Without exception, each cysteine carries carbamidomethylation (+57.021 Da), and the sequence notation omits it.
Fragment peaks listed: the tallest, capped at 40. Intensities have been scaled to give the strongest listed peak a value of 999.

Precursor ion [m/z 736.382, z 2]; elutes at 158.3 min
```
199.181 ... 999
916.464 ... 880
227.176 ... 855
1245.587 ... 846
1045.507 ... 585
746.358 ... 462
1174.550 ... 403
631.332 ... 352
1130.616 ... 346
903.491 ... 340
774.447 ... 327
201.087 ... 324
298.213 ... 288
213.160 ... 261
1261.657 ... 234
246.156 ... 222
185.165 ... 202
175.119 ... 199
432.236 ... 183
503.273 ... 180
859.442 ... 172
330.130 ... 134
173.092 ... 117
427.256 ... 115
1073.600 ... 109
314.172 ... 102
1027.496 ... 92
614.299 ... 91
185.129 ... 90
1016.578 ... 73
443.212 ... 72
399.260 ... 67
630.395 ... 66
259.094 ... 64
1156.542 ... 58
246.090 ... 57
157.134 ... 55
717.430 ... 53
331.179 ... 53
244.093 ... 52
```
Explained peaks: 175.119 [y1+] | 246.156 [y2+] | 432.236 [y3+] | 503.273 [y4+] | 631.332 [y5+] | 746.358 [y6+] | 859.442 [y7+] | 916.464 [y8+] | 1045.507 [y9+] | 1174.550 [y10+] | 1245.587 [y11+] | 227.176 [b2+] | 298.213 [b3+] | 427.256 [b4+] | 614.299 [y5-NH3+] | 1027.496 [y9-H2O+] | 1156.542 [y10-H2O+] | 199.181 [a2+] | 399.260 [a4+] | 157.134 [int. LA-CO] | 173.092 [int. AE-CO] | 185.129 [int. LA] | 201.087 [int. AE] | 244.093 [int. DQ] | 259.094 [int. EE] | 314.172 [int. LAE] | 330.130 [int. AEE] | 443.212 [int. LAEE]
Assignment: LLAEEGLDQAWAR
Confidence in the match: 0.99
Alternatives: none
Mods: none; Elemental formula: C65H102N18O21; Share of listed intensity explained: 79%; Backbone bonds with an ion: 11 of 12; Observed mass: 1470.749 Da; Order not fixed by the main ion series: none

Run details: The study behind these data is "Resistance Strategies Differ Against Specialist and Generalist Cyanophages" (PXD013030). Protease used: trypsin. These are HCD spectra acquired on Q Exactive.